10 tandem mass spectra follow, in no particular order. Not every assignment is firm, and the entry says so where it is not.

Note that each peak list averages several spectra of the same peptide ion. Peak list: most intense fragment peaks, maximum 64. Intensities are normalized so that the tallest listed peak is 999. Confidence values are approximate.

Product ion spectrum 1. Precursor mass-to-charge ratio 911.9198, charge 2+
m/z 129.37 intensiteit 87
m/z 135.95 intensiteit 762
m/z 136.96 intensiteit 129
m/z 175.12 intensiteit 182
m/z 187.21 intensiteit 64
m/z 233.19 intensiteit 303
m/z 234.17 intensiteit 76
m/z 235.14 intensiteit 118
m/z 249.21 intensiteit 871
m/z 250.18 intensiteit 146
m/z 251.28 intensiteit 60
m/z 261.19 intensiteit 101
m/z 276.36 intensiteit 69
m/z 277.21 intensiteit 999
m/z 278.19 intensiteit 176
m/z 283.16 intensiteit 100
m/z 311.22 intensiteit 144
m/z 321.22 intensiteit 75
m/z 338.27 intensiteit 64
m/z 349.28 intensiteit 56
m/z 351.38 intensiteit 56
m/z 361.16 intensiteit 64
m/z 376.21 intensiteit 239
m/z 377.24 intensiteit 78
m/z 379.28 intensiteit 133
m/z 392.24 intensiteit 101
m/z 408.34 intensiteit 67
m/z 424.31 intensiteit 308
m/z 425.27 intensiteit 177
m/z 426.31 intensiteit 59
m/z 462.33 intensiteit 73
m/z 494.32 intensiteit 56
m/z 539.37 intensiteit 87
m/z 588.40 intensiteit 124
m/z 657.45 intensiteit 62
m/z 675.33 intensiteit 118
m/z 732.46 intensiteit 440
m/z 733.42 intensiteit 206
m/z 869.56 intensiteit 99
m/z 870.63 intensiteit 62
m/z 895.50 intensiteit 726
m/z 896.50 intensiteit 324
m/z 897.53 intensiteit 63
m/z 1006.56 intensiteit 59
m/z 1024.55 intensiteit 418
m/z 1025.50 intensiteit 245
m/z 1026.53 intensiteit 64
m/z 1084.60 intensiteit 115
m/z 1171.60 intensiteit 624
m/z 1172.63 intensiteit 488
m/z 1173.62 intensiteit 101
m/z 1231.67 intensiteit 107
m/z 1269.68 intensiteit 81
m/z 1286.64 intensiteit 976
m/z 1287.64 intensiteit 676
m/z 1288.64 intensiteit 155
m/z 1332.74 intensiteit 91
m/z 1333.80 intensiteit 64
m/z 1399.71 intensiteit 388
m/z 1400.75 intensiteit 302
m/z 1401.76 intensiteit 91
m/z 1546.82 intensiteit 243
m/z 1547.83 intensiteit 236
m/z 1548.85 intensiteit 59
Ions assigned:
| m/z | ion |
|---|---|
| 175.12 | y1 |
| 338.27 | y2 |
| 425.27 | y3 |
| 588.40 | y4 |
| 675.33 | y5 |
| 732.46 | y6 |
| 895.50 | y7 |
| 1024.55 | y8 |
| 1171.60 | y9 |
| 1286.64 | y10 |
| 1399.71 | y11 |
| 1546.82 | y12 |
| 277.21 | b2 |
| 424.31 | b3 |
| 321.22 | y2-NH3 |
| 408.34 | y3-NH3 |
| 657.45 | y5-H2O |
| 1006.56 | y8-H2O |
| 1269.68 | y10-NH3 |
| 249.21 | a2 |
| 426.31 | y3 13C |
| 733.42 | y6 13C |
| 896.50 | y7 13C |
| 1025.50 | y8 13C |
| 1172.63 | y9 13C |
| 1287.64 | y10 13C |
| 1400.75 | y11 13C |
| 1547.83 | y12 13C |
Sequences that fit:
1. LYFIDFEYGSYSYR - 0.99
Modified residues: none
Calculated monoisotopic mass: 1821.8250 Da
Bond coverage: 12 of 13

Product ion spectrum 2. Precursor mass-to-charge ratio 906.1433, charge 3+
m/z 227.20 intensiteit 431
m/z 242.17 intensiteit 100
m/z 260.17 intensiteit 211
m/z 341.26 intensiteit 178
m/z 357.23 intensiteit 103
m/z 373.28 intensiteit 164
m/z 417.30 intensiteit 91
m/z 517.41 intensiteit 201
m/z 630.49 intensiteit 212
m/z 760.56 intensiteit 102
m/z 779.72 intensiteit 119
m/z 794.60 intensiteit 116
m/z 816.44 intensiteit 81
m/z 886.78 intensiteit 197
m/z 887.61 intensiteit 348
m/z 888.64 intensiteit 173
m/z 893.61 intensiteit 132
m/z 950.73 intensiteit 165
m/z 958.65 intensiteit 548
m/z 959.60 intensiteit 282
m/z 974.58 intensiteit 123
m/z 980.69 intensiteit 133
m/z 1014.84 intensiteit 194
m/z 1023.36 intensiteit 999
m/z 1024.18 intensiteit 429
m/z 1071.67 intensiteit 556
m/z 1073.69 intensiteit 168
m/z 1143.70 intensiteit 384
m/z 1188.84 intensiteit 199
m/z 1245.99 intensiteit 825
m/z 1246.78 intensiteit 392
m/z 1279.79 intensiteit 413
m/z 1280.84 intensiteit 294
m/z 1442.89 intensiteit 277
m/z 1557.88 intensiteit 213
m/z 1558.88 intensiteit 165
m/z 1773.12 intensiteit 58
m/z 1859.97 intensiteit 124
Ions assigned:
| m/z | ion |
|---|---|
| 517.41 | y5 |
| 630.49 | y6 |
| 887.61 | y8 |
| 958.65 | y9 |
| 1071.67 | y10 |
| 1279.79 | y12 |
| 1442.89 | y13 |
| 1557.88 | y14 |
| 779.72 | y14++ |
| 886.78 | y16++ |
| 1023.36 | y19++ |
| 1245.99 | y24++ |
| 227.20 | b2 |
| 888.64 | y8 13C |
| 959.60 | y9 13C |
| 1280.84 | y12 13C |
| 1558.88 | y14 13C |
Sequences that fit:
1. LLSGDSVSVSTLDYHALAQEIIGTAR - 0.90
Modified residues: none
Calculated monoisotopic mass: 2715.4079 Da
Bond coverage: 11 of 25

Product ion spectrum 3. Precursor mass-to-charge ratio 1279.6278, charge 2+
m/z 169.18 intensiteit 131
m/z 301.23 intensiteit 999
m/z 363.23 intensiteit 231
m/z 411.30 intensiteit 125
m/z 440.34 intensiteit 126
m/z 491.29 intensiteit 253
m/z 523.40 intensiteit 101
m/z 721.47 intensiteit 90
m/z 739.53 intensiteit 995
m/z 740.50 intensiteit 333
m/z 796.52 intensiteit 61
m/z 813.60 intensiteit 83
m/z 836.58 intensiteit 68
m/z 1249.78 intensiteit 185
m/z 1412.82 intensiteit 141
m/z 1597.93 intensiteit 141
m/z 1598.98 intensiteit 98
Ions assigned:
| m/z | ion |
|---|---|
| 301.23 | y3 |
| 739.53 | y7 |
| 1249.78 | y11 |
| 1412.82 | y12 |
| 1597.93 | y14 |
| 363.23 | b3 |
| 491.29 | b4 |
| 721.47 | y7-H2O |
| 740.50 | y7 13C |
| 1598.98 | y14 13C |
Sequences that fit:
1. M[Oxidation]NTQIDEINAYSFLYPVELPGK - 0.90
Modified residues: oxidation on M1
Calculated monoisotopic mass: 2557.2410 Da
Bond coverage: 7 of 21

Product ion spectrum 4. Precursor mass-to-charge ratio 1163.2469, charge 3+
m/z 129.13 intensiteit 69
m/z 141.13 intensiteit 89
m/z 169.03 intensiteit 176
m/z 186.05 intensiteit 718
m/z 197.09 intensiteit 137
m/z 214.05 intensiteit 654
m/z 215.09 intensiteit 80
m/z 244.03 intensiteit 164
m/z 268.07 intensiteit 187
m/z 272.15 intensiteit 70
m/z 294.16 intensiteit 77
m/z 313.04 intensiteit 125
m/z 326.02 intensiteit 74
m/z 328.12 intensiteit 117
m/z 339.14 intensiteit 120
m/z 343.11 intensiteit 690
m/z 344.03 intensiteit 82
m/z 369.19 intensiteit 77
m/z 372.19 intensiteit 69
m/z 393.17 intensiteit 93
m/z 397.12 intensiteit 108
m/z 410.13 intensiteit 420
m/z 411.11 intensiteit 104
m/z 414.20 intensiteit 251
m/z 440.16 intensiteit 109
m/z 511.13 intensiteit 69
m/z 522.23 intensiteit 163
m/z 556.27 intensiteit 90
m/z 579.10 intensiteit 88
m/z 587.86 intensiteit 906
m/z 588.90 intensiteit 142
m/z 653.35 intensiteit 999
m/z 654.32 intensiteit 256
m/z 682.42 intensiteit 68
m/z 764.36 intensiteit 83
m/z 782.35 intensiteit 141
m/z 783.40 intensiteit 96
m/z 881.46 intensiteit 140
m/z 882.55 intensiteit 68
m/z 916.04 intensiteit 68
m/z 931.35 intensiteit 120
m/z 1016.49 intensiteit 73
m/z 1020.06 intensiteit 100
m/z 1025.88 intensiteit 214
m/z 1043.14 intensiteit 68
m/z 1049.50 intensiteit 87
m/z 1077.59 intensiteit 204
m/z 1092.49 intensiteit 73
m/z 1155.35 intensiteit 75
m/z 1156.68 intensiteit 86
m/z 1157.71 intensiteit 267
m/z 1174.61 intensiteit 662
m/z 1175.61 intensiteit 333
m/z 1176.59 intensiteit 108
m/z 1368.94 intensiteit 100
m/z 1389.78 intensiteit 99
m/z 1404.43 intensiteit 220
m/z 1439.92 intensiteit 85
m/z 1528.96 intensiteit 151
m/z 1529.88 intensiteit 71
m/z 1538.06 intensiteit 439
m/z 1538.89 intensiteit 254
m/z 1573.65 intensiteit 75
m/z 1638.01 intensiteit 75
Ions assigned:
| m/z | ion |
|---|---|
| 244.03 | y2 |
| 372.19 | y3 |
| 556.27 | y5 |
| 653.35 | y6 |
| 782.35 | y7 |
| 881.46 | y8 |
| 1077.59 | y10 |
| 1174.61 | y11 |
| 587.86 | y11++ |
| 1389.78 | y13 |
| 1368.94 | y25++ |
| 1404.43 | y26++ |
| 1439.92 | y27++ |
| 1538.06 | y29++ |
| 1573.65 | y30++ |
| 1638.01 | y31++ |
| 1092.49 | y31+++ |
| 214.05 | b2 |
| 343.11 | b3 |
| 414.20 | b4 |
| 511.13 | b5 |
| 1157.71 | b22++ |
| 129.13 | y1-H2O |
| 764.36 | y7-H2O |
| 1156.68 | y11-H2O |
| 1528.96 | y29-H2O++ |
| 197.09 | b2-NH3 |
| 326.02 | b3-NH3 |
| 397.12 | b4-NH3 |
| 186.05 | a2 |
| 654.32 | y6 13C |
| 882.55 | y8 13C |
| 1175.61 | y11 13C |
Sequences that fit:
1. NVEAPVAATVEDKEDVANMDNTPPVVEPPSKPK - 0.99
Modified residues: none
Calculated monoisotopic mass: 3486.7188 Da
Bond coverage: 16 of 32

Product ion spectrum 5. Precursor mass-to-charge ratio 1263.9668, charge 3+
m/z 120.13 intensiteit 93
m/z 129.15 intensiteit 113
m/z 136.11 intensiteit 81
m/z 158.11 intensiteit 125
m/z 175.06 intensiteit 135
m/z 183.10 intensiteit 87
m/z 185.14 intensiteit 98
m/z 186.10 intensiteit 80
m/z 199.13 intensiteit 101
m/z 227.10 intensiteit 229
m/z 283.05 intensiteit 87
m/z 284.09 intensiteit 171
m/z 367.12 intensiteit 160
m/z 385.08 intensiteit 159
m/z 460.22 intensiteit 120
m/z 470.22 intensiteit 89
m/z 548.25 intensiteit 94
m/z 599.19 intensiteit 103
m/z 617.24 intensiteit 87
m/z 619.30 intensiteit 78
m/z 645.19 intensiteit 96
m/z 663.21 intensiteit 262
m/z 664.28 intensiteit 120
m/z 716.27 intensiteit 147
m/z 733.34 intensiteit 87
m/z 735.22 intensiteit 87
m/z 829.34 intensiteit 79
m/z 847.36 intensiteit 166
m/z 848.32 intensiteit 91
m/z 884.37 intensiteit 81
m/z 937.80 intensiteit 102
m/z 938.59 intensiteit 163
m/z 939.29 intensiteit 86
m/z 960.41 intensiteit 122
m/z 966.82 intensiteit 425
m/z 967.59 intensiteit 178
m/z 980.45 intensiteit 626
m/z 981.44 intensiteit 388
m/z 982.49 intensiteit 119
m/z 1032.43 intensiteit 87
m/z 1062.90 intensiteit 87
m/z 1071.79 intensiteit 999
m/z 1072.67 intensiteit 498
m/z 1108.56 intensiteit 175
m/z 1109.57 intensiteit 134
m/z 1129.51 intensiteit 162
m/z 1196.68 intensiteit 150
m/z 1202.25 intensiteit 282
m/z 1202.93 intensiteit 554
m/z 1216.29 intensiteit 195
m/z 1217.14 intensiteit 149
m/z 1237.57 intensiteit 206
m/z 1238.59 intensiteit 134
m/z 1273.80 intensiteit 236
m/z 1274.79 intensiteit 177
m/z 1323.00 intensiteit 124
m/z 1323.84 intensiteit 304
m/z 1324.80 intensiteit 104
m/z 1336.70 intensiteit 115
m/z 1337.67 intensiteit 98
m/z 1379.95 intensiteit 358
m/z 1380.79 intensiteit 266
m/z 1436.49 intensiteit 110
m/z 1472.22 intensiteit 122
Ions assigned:
| m/z | ion |
|---|---|
| 175.06 | y1 |
| 460.22 | y4 |
| 980.45 | y8 |
| 1108.56 | y9 |
| 1237.57 | y10 |
| 619.30 | y10++ |
| 1336.70 | y11 |
| 966.82 | y17++ |
| 1071.79 | y19++ |
| 1129.51 | y20++ |
| 1216.29 | y22++ |
| 1273.80 | y23++ |
| 1323.00 | y24++ |
| 1379.95 | y25++ |
| 1436.49 | y26++ |
| 1472.22 | y27++ |
| 283.05 | b3 |
| 733.34 | b7 |
| 1032.43 | b10 |
| 716.27 | b7-NH3 |
| 158.11 | a2 or y1-NH3 |
| 120.13 | imm. F |
| 136.11 | imm. Y |
| 981.44 | y8 13C |
| 1109.57 | y9 13C |
| 1238.59 | y10 13C |
| 1337.67 | y11 13C |
Sequences that fit:
1. NAPEGTYDAIIVDSSDPIGPAQELVEKPFFETIAR - 0.99
Modified residues: none
Calculated monoisotopic mass: 3788.8785 Da
Bond coverage: 17 of 34

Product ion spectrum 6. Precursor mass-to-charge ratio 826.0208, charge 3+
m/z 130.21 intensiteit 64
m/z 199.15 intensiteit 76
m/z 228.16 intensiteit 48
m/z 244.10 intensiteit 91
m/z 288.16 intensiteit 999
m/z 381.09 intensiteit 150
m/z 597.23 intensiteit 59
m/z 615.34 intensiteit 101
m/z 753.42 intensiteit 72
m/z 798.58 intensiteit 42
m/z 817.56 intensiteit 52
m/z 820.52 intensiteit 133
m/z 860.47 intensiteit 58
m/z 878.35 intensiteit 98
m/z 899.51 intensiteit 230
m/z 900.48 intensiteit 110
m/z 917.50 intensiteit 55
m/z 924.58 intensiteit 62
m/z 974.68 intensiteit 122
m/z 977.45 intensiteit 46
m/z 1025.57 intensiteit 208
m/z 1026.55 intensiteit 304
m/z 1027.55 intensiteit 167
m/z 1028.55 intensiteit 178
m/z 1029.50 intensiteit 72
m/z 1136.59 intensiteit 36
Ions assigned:
| m/z | ion |
|---|---|
| 288.16 | y2 |
| 615.34 | y5 |
| 899.51 | y7 |
| 1028.55 | y8 |
| 924.58 | y14++ |
| 974.68 | y15++ |
| 244.10 | b2 |
| 381.09 | b3 |
| 597.23 | y5-H2O |
| 900.48 | y7 13C |
| 1029.50 | y8 13C |
Sequences that fit:
1. NEHM[Oxidation]TEDMFC[Carbamidomethyl]HEFHLVDLR - 0.70
2. NEHMTEDM[Oxidation]FC[Carbamidomethyl]HEFHLVDLR - 0.20
Same sequence; the site is what is uncertain.

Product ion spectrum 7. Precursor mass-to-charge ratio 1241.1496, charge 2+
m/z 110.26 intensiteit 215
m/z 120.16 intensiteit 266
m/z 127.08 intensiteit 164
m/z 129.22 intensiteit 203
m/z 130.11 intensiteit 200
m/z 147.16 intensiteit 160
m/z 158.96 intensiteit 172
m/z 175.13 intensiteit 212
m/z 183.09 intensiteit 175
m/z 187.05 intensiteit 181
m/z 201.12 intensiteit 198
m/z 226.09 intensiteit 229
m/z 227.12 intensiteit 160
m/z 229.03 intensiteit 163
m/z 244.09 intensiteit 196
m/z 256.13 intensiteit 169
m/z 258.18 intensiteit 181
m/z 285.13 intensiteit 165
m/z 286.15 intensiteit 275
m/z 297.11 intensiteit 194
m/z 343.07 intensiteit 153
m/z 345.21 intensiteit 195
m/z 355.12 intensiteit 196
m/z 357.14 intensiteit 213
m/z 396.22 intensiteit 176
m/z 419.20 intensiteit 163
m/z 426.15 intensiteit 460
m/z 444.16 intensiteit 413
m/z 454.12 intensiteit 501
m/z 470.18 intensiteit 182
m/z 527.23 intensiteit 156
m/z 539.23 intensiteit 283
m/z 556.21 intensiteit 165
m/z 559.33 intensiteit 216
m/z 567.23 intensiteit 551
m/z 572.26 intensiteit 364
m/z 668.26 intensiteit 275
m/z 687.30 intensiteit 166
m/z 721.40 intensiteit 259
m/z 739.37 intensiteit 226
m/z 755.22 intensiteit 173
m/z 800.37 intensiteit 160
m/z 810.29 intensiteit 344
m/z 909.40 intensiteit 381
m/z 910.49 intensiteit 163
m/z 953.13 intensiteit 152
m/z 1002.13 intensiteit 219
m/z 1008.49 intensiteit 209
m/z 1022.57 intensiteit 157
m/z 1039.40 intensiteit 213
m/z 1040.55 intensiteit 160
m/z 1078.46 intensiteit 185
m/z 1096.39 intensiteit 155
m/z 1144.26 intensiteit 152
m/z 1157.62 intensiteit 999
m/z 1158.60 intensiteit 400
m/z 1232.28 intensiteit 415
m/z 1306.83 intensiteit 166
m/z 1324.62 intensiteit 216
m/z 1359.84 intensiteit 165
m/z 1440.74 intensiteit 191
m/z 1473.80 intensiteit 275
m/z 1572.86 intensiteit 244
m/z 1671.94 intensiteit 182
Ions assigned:
| m/z | ion |
|---|---|
| 175.13 | y1 |
| 345.21 | y3 |
| 444.16 | y4 |
| 559.33 | y5 |
| 687.30 | y6 |
| 800.37 | y7 |
| 1157.62 | y10 |
| 1473.80 | y13 |
| 1572.86 | y14 |
| 1671.94 | y15 |
| 454.12 | b4 |
| 567.23 | b5 |
| 668.26 | b6 |
| 739.37 | b7 |
| 810.29 | b8 |
| 909.40 | b9 |
| 1008.49 | b10 |
| 1324.62 | b13 |
| 229.03 | b2-NH3 |
| 721.40 | b7-H2O |
| 1078.46 | b11-NH3 |
| 539.23 | a5 |
| 426.15 | a4 or y4-H2O |
| 1232.28 | parent-H2O++ |
| 120.16 | imm. F |
| 910.49 | b9 13C |
| 1158.60 | y10 13C |
Sequences that fit:
1. MNAHLTAAVVSNDPLFLQDVLGR - 0.99
Modified residues: none
Calculated monoisotopic mass: 2480.2846 Da
Bond coverage: 14 of 22

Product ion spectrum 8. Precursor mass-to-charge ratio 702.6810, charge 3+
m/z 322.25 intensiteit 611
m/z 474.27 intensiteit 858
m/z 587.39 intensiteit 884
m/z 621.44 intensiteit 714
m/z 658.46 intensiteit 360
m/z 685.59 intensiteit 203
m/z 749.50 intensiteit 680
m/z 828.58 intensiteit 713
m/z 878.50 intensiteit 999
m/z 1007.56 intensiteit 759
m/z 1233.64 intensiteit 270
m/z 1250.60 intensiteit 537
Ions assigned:
| m/z | ion |
|---|---|
| 322.25 | y2 |
| 621.44 | y5 |
| 749.50 | y6 |
| 878.50 | y7 |
| 1007.56 | y8 |
| 1250.60 | y10 |
| 474.27 | b4 |
| 587.39 | b5 |
| 1233.64 | y10-NH3 |
| 658.46 | a6 |
| 828.58 | a8 |
Sequences that fit:
1. RAMDIVGINEEEQEGIFR - 0.90
Modified residues: none
Calculated monoisotopic mass: 2105.0212 Da
Bond coverage: 8 of 17

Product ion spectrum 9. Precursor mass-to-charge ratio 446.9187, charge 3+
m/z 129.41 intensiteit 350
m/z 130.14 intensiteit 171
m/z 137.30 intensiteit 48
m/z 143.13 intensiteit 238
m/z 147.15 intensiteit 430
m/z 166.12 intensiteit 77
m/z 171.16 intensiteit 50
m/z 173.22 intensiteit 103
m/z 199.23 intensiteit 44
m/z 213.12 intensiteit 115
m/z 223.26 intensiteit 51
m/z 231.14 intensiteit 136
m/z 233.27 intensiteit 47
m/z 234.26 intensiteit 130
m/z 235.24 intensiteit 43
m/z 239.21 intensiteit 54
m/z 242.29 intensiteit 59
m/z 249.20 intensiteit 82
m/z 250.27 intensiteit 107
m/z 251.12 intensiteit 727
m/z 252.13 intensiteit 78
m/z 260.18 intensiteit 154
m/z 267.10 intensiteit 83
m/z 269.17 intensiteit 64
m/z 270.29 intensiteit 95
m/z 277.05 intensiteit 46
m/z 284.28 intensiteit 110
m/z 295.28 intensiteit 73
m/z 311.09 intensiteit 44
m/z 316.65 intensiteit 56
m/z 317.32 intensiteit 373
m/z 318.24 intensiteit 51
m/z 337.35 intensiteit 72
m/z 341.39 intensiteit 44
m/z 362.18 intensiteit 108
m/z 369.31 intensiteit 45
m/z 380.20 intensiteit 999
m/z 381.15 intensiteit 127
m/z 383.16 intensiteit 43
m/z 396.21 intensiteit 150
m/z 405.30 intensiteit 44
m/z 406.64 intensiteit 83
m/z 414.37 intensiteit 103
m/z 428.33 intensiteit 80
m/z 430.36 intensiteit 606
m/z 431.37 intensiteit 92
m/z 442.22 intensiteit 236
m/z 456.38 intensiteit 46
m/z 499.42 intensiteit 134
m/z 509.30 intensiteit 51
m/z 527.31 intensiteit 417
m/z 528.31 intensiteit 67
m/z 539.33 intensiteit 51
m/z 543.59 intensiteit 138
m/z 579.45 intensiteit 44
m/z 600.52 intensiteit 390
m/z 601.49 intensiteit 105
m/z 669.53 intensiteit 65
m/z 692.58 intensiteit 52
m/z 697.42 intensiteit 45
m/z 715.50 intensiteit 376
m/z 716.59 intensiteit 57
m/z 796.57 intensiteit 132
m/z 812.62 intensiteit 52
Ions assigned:
| m/z | ion |
|---|---|
| 147.15 | y1 |
| 260.18 | y2 |
| 317.32 | y3 |
| 430.36 | y4 |
| 543.59 | y5 |
| 600.52 | y6 |
| 715.50 | y7 |
| 812.62 | y8 |
| 406.64 | y8++ |
| 251.12 | b2 |
| 380.20 | b3 |
| 527.31 | b4 |
| 796.57 | b7 |
| 130.14 | y1-NH3 |
| 242.29 | y2-H2O |
| 233.27 | b2-H2O |
| 362.18 | b3-H2O |
| 509.30 | b4-H2O |
| 223.26 | a2 |
| 381.15 | b3 13C |
| 431.37 | y4 13C |
| 528.31 | b4 13C |
| 601.49 | y6 13C |
| 716.59 | y7 13C |
Sequences that fit:
1. LHEFPN[Deamidated]GLLGLK - 0.99
Modified residues: deamidation on N6
Calculated monoisotopic mass: 1337.7343 Da
Bond coverage: 10 of 11

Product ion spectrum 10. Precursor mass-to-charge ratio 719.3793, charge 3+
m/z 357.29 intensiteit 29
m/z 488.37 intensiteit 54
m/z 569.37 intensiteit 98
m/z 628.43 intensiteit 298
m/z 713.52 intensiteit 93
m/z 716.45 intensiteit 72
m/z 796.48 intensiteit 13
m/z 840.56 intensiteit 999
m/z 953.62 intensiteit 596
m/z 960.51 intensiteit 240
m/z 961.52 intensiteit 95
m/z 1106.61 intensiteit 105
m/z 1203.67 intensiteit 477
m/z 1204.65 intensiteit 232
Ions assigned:
| m/z | ion |
|---|---|
| 488.37 | y4 |
| 1106.61 | y10 |
| 1203.67 | y11 |
| 628.43 | b5 |
| 840.56 | b7 |
| 953.62 | b8 |
| 1204.65 | y11 13C |
Sequences that fit:
1. RDQDLLVLPTDAALFEDPK - 0.90
Modified residues: none
Calculated monoisotopic mass: 2155.1161 Da
Bond coverage: 5 of 18

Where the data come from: This one is from Zea mays. Fragmentation was done with HCD. Expect fragment mass errors of up to 0.5 m/z.